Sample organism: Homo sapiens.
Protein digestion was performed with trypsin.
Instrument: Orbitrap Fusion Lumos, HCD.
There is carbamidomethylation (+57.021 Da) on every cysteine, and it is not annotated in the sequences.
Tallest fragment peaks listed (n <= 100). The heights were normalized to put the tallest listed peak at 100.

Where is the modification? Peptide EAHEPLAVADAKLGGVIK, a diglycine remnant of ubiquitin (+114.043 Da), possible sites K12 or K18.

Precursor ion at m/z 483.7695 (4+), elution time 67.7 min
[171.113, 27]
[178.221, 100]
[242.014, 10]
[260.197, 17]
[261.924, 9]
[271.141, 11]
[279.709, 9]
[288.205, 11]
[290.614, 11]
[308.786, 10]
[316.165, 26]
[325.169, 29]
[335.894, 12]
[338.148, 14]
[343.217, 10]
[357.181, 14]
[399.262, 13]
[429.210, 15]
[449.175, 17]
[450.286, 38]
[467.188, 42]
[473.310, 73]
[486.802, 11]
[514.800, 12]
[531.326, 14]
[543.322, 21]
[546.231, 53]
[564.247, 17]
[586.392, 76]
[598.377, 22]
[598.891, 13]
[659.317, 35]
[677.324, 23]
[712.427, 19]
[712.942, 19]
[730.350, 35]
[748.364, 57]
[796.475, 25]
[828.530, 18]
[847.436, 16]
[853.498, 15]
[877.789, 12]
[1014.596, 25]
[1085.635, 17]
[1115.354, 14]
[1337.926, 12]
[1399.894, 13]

The site is K12, and the peptide is written EAHEPLAVADAK[GG]LGGVIK. It is K12, and not K18, that fits y2 at 260.197 and y6 at 586.392.

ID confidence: almost certain, 99%
Ion assignments:
171.113	int. AV
260.197	y2
338.148	b3
399.262	y4-NH3
429.210	int. DAK[GG]
449.175	b4-H2O
450.286	y8++
467.188	b4
473.310	y5
543.322	y10++
546.231	b5-H2O
564.247	b5
586.392	y6
659.317	b6-H2O
677.324	b6
730.350	b7-H2O
748.364	b7
828.530	y7
847.436	b8
1014.596	y9
1085.635	y10